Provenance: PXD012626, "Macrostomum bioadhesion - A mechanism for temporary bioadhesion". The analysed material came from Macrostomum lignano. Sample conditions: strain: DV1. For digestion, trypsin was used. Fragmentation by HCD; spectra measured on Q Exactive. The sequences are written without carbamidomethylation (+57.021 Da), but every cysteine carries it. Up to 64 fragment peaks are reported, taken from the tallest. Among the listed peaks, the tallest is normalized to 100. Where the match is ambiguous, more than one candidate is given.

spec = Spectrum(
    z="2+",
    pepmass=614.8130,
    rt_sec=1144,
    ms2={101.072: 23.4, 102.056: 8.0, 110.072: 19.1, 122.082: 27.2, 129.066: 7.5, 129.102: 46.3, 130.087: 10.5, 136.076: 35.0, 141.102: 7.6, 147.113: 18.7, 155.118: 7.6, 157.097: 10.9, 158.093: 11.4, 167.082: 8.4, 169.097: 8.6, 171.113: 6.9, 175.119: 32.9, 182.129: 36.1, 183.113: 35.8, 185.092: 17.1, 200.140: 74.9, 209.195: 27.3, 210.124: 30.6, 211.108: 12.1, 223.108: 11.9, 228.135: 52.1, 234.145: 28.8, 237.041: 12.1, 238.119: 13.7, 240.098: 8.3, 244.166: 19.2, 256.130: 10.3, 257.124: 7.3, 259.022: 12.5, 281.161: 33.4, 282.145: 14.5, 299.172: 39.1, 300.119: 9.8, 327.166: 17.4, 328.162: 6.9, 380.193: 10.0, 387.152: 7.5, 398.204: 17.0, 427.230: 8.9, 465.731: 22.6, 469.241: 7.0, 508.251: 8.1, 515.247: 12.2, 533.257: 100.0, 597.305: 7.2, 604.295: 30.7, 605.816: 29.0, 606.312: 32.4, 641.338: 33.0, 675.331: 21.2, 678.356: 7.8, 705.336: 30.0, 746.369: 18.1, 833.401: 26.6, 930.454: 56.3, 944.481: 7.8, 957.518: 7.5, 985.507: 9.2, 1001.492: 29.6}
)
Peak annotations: a1 = 101.072 | y1-18 = 129.102 | y1-17 = 130.087 | AP-28 internal = 141.102 | y1 = 147.113 | PS-28 internal = 157.097 | PS-18 internal = 167.082 | AP internal = 169.097 | VA internal = 171.113 | PS internal = 185.092 | a2 = 200.140 | b2-18 = 210.124 | b2-17 = 211.108 | b2 = 228.135 | y2 = 234.145 | APS-18 internal = 238.119 | APS internal = 256.130 | b3-18 = 281.161 | b3-17 = 282.145 | b3 = 299.172 | PSD internal = 300.119 | APSA internal = 327.166 | PSDS internal = 387.152 | PSAAA internal = 398.204 | y10^2+ = 465.731 | y5-18 = 515.247 | y5 = 533.257 | y6 = 604.295 | y7 = 675.331 | b8-18 = 678.356 | y8 = 746.369 | y9 = 833.401 | y10 = 930.454 | y11 = 1001.492
Ranking:
1. QVAPSAAAPSDSK | very strong, 99%
Monoisotopic mass: 1227.6095 Da | Error: +1.6 ppm | Share of listed intensity explained: 62% | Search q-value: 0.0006 | Order not shown by the fragments: Q1-V2, P9-D11